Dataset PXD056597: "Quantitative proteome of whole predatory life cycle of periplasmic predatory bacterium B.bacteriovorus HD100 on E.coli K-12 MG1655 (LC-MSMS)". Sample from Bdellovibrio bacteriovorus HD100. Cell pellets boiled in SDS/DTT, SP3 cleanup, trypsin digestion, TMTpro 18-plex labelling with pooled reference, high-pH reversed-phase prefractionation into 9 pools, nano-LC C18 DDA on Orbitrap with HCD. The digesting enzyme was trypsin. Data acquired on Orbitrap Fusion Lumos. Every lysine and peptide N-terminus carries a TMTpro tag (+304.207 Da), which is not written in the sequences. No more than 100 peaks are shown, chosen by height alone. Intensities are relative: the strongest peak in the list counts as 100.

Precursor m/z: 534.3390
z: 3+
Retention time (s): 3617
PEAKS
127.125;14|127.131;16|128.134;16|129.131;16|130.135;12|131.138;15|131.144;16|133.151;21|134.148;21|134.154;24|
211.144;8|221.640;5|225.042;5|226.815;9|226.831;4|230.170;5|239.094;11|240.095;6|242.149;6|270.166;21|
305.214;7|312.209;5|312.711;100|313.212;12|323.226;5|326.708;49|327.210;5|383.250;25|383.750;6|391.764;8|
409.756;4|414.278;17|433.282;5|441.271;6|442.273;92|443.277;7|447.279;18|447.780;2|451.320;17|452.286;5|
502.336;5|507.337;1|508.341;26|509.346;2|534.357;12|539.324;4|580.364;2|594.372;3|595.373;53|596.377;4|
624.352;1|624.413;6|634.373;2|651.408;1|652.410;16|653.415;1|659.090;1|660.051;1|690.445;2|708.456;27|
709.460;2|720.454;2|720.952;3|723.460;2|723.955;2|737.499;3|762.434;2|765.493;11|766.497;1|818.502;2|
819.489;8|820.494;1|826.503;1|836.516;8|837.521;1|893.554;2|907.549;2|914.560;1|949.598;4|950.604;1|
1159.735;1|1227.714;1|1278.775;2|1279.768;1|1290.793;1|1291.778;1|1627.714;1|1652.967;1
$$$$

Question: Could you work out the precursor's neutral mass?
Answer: Subtract 1.00728 from the m/z and multiply the result by 3: 1599.995 Da.

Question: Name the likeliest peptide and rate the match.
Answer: HPLLQLSGK - 0.99

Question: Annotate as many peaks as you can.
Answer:
ion	m/z
reporter	127.125
reporter	127.131
reporter	128.134
reporter	129.131
reporter	130.135
reporter	131.138
reporter	131.144
reporter	133.151
reporter	134.148
reporter	134.154
internal PL	211.144
b1(2+)	221.640
internal LQ	242.149
b2(2+)	270.166
cleaved tag	305.214
b3(2+)	326.708
b3(2+) iso1	327.210
b4(2+)	383.250
b4(2+) iso1	383.750
y5-H2O(2+)	409.756
a1	414.278
b1	442.273
b1 iso1	443.277
b5(2+)	447.279
b5(2+) iso1	447.780
y1	451.320
internal PLLQ	452.286
y2	508.341
y2 iso1	509.346
b2	539.324
y3	595.373
y3 iso1	596.377
a3	624.413
b3	652.410
b3 iso1	653.415
y4-H2O	690.445
y4	708.456
y4 iso1	709.460
a4	737.499
b4	765.493
b4 iso1	766.497
y5-H2O	818.502
y5-NH3	819.489
y5-NH3 iso1	820.494
y5	836.516
y5 iso1	837.521
b5	893.554
y6	949.598
y6 iso1	950.604
y8	1159.735

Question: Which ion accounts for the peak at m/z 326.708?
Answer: The ion b3(2+) gives the peak at m/z 326.708; it corresponds to the first 3 residues (HPL), charge 2+.

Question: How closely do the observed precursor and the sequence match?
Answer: The error is -0.4 ppm, given a calculated m/z of 534.3392.

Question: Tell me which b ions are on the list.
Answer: b1, b2, b3, b4 and b5.